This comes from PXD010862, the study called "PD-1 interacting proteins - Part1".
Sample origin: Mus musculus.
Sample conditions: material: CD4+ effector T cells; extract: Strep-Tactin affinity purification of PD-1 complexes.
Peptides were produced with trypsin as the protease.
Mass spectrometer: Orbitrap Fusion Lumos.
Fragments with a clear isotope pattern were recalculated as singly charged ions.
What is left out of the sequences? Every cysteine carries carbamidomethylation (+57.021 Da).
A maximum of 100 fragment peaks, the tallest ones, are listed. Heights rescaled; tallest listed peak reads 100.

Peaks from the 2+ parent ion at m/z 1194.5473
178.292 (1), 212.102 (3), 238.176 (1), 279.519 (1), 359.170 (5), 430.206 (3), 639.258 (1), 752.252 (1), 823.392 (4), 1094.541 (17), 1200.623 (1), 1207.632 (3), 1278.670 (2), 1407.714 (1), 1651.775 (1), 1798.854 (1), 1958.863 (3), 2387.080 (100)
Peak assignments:
| m/z | ion |
|---|---|
| 823.392 | y6 |
| 1094.541 | y9 +GTI |
| 1207.632 | y10 +I |
| 1278.670 | y11 +A |
| 1407.714 | y12 +E |
| 1651.775 | y14 +DE |
| 1798.854 | y15 +F |
| 1958.863 | y16 +C |
| 212.102 | b2 +(+26)-NA |
| 359.170 | b3 +F |
| 430.206 | b4 +A |
Proposed peptide: (+26)-NAFACFDEEAIGTIQEDYLR - 85%
Precursor error: +2.5 ppm; Cleavages seen: 10 of 19; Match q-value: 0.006; Residues the ladder does not order: N1-A2, D7-E8, G12-I14, Q15-R20